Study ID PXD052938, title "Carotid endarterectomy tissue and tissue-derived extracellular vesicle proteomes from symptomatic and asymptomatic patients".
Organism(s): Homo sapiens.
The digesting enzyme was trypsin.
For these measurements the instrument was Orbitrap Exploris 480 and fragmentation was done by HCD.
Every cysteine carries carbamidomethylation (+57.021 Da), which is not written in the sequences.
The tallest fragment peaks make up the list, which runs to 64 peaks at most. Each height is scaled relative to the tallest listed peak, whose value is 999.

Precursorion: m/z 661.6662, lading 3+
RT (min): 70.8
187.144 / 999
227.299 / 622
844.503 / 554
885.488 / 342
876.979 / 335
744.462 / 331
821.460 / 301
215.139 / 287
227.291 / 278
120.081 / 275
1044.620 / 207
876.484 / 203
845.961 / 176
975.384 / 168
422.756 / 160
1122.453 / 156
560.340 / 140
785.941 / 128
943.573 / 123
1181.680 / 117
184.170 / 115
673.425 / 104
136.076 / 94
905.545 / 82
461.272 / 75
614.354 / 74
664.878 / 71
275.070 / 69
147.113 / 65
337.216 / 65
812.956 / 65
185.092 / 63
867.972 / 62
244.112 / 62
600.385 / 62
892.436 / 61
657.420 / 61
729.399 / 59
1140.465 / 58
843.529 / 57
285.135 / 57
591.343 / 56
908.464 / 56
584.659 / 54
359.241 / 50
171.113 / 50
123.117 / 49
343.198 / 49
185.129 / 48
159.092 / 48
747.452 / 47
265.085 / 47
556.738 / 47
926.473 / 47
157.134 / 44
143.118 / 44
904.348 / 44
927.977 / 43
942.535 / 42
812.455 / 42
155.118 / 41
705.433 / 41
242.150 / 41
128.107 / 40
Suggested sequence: EM[Dioxidation]SGDVRDAFVAIVQSVK
Confidence: about even
Fragment assignments: y1 +K = 147.113; y4 +QSV = 461.272; y5 +V = 560.340; y6 +I = 673.425; y6++ = 337.216; y7 +A = 744.462; y8 +V = 843.529; y16++ = 845.961; b10 = 1140.465; b2-H2O = 275.070; b8-H2O = 904.348; b9-H2O = 975.384; b10-H2O = 1122.453; a2 = 265.085; imm(F) = 120.081